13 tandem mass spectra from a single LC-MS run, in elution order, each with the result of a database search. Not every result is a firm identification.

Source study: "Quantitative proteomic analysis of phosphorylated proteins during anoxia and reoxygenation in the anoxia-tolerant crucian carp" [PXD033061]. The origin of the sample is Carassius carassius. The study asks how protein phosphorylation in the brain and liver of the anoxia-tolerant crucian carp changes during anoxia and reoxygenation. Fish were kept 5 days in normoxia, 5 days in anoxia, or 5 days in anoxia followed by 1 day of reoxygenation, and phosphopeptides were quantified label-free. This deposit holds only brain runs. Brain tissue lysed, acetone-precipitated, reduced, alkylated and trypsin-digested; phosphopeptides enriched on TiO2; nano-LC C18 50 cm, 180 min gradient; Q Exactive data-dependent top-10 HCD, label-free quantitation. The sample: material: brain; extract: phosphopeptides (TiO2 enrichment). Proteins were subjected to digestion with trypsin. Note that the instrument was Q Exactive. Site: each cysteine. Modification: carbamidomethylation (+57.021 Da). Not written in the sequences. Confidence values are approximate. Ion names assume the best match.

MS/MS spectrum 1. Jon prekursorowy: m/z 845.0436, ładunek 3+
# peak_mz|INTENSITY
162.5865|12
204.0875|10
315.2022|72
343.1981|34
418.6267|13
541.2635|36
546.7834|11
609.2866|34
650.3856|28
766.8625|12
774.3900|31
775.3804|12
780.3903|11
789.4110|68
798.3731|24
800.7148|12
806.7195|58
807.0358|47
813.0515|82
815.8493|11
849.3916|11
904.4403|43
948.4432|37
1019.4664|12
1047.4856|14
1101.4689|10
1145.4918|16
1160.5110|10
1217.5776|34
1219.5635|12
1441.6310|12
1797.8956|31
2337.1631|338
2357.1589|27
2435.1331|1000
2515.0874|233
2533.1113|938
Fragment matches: none made
Sequence: unidentified
Observed mass: 2532.109 Da

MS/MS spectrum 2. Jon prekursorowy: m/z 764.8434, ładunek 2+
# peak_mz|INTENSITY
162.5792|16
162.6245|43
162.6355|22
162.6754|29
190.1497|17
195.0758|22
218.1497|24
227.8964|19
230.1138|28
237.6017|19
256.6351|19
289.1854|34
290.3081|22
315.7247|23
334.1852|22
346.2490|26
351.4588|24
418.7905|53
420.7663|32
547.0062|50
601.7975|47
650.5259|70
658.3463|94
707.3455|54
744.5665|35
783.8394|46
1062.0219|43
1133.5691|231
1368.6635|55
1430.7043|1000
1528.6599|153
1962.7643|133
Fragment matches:
y2	218.1497
y3	289.1854
y11-H3PO4 2+	601.7975
y12-H3PO4 2+	658.3463
y10	1133.5691
Sequence: DLS[+79.9663]PTNRDNFAAK
Match confidence: fairly confident, 90%
Calculated monoisotopic mass: 1527.6719 Da
Precursor error: +0.2 ppm
Observed mass: 1527.672 Da

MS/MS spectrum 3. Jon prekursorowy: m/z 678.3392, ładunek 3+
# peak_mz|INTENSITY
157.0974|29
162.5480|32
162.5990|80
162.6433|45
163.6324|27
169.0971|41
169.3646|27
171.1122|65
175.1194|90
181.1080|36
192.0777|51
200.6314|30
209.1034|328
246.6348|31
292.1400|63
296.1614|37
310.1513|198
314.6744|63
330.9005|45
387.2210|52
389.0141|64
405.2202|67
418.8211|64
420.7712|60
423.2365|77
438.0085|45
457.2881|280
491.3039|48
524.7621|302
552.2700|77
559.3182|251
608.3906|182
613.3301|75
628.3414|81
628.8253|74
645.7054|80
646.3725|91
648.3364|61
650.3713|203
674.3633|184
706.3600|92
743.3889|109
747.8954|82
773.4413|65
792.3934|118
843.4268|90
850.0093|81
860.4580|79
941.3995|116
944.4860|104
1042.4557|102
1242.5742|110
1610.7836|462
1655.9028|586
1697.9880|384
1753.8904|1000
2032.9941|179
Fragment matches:
y1	175.1194
a2	181.1080
b2	209.1034
b3-H2O	292.1400
b3	310.1513
b8-H2O 2+	387.2210
b4-H2O	405.2202
b4	423.2365
y4	457.2881
b7-H2O	674.3633
y8-H3PO4	843.4268
b9-H2O	860.4580
y8	941.3995
y9-H3PO4	944.4860
y9	1042.4557
y11	1242.5742
y15	1610.7836
Sequence: AHTLPATVSLTTESS[+79.9663]PGKR
Match confidence: leaning, 70%
Next best: AHTLPATVSLTTES[+79.9663]SPGKR, doubtful, 25%
Observed mass: 2031.996 Da

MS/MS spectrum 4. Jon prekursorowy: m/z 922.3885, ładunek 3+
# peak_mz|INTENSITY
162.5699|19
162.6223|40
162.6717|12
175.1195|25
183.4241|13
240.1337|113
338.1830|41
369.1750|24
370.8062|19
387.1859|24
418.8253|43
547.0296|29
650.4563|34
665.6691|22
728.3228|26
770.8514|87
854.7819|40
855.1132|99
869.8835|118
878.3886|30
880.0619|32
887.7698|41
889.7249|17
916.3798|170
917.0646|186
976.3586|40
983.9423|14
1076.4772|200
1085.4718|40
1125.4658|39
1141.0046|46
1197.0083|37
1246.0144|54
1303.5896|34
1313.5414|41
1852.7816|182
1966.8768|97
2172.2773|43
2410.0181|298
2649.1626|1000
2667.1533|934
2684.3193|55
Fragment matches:
y1	175.1195
b2-H2O	240.1337
y2	338.1830
b3-H2O	369.1750
b3	387.1859
y6	728.3228
y13 2+	770.8514
y15-H3PO4 2+	869.8835
prec-H3PO4 3+	889.7249
prec-H2O 3+	916.3798
y17-H3PO4 2+	983.9423
y19-H3PO4 2+	1076.4772
y9	1085.4718
y19 2+	1125.4658
y20-H3PO4 2+	1141.0046
y21-NH3 2+	1246.0144
y11	1313.5414
y17-H3PO4	1966.8768
y21-H3PO4	2410.0181
Sequence: EKEEGQIDS[+79.9663]EARPMNNEGFGEYR
Match confidence: confident, 99%
Calculated monoisotopic mass: 2764.1436 Da
Precursor error: +0.0 ppm
From protein: Neural cell adhesion molecule L1 (LOC113041494, A0A6P6J6H8)
Observed mass: 2764.144 Da

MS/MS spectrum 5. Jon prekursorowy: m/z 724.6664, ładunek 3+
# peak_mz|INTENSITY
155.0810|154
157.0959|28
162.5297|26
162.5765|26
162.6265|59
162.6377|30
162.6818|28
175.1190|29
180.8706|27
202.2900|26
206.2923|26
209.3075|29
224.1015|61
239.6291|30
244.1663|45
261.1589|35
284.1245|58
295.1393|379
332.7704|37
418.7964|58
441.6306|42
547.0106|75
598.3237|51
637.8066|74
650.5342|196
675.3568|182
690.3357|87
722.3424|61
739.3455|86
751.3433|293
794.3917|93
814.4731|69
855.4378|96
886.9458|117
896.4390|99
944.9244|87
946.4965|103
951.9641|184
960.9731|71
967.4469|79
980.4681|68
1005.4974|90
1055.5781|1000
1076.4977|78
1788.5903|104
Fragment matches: none made
Sequence: not identified
Observed mass: 2170.977 Da

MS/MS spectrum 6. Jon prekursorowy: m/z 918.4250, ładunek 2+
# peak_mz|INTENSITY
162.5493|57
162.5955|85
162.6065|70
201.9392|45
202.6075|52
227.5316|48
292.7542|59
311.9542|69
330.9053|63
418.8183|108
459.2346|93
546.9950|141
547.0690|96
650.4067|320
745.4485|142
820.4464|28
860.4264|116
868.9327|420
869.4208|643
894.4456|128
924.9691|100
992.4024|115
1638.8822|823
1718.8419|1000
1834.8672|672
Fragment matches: none made
Sequence: unassigned
Observed mass: 1834.835 Da

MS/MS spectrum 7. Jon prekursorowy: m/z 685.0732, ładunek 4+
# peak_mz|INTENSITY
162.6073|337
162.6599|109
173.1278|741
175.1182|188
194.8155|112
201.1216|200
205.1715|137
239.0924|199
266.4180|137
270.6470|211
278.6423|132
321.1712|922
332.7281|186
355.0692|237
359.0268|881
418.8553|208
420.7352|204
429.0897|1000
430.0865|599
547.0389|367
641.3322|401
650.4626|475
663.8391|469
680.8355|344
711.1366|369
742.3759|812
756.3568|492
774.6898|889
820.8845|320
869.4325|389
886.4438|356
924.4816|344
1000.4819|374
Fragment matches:
a2	173.1278
y1	175.1182
b2	201.1216
y4 2+	270.6470
y5 2+	321.1712
y5	641.3322
y6	756.3568
y7	869.4325
Sequence: TVTDPRPYS[+79.9663]RSWDNILDTHVER
Match confidence: doubtful, 25%
Next best: TVTDPRPY[+79.9663]SRSWDNILDTHVER, doubtful, 20%; TVTDPRPYSRS[+79.9663]WDNILDTHVER, doubtful, 20%; TVT[+79.9663]DPRPYSRSWDNILDTHVER, doubtful, 20%; none of these, doubtful, 15%
Observed mass: 2736.264 Da

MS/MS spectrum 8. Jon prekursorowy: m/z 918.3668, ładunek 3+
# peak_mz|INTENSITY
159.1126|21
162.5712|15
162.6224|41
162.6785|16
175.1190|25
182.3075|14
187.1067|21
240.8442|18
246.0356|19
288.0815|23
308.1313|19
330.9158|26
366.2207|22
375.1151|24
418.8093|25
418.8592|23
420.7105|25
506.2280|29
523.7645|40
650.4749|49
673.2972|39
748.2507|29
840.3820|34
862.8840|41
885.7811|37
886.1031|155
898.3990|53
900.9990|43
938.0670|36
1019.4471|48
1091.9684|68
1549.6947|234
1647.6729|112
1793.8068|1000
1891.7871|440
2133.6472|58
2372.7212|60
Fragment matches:
a2	159.1126
y1	175.1190
b2	187.1067
DGD internal	288.0815
SDGD internal	375.1151
y9 2+	523.7645
y12-H3PO4 2+	673.2972
y18-H3PO4 2+	1019.4471
y14-H3PO4	1549.6947
y14	1647.6729
y16-H3PO4	1793.8068
y16	1891.7871
Sequence: VSDGDGSEDPFGFDS[+79.9663]DDESRPVTSR
Match confidence: tentative, 55%
Next best: VSDGDGSEDPFGFDSDDES[+79.9663]RPVTSR, doubtful, 15%; VSDGDGSEDPFGFDSDDESRPVTS[+79.9663]R, doubtful, 10%; VSDGDGSEDPFGFDSDDESRPVT[+79.9663]SR, doubtful, 5%
Observed mass: 2752.079 Da

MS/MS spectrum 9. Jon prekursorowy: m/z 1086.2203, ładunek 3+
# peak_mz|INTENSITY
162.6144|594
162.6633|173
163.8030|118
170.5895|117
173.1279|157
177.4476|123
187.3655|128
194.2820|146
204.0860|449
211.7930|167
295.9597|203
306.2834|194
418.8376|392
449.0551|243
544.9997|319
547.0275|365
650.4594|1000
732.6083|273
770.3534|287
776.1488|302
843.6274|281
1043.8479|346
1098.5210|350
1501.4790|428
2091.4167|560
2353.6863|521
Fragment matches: none made
Sequence: no peptide assigned
Observed mass: 3255.639 Da

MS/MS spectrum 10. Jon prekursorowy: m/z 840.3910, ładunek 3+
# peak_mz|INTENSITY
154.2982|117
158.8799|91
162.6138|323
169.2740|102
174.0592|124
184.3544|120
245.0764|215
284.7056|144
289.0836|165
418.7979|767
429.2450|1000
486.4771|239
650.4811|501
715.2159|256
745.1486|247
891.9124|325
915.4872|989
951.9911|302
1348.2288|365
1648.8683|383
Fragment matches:
b1	174.0592
b2	289.0836
y5	429.2450
y19 2+	951.9911
Sequence: [+42.0106]-MDEQAGPGVFFNNNNNSVLPGGAK
Match confidence: tentative, 60%
Next best: none of these, tentative, 40%
Observed mass: 2518.151 Da

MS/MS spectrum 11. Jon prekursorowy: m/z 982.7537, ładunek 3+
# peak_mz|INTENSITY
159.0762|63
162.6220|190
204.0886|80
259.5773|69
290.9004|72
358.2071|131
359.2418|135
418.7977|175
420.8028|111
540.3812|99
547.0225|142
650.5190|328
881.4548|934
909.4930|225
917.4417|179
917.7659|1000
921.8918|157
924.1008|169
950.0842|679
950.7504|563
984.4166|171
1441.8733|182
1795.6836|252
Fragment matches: none made
Sequence: unassigned
Observed mass: 2945.239 Da

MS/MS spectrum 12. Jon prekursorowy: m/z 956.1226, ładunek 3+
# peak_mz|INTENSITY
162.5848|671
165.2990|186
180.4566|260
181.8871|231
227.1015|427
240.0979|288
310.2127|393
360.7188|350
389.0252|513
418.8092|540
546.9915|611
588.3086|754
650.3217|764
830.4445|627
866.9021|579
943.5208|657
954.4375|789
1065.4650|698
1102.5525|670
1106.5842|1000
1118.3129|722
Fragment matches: none made
Sequence: none found
Observed mass: 2865.346 Da

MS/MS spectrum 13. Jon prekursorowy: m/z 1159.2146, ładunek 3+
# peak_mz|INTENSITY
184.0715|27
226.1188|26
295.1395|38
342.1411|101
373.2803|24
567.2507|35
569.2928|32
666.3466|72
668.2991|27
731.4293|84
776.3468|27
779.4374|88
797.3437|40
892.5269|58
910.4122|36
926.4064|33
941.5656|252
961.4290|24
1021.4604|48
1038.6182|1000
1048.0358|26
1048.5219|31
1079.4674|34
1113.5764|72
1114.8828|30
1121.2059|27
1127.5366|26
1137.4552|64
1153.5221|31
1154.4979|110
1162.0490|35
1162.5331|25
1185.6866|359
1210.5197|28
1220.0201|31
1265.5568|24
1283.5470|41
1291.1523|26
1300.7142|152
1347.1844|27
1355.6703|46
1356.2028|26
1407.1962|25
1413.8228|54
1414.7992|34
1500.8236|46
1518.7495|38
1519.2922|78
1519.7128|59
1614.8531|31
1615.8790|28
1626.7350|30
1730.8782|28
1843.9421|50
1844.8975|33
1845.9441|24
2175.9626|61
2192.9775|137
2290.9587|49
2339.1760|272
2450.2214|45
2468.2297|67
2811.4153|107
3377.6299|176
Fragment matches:
y7	731.4293
b16 2+	961.4290
prec-NH3 3+	1153.5221
b13	1519.7128
b19-NH3	2175.9626
b19	2192.9775
Sequence: LM[+15.9949]SNEATQNITYHCKNSIAYMEEATGNLKK
Match confidence: doubtful, 35%
Next best: LMSNEATQNITYHCKNSIAYM[+15.9949]EEATGNLKK, doubtful, 5%; none of these, tentative, 60%
Observed mass: 3474.622 Da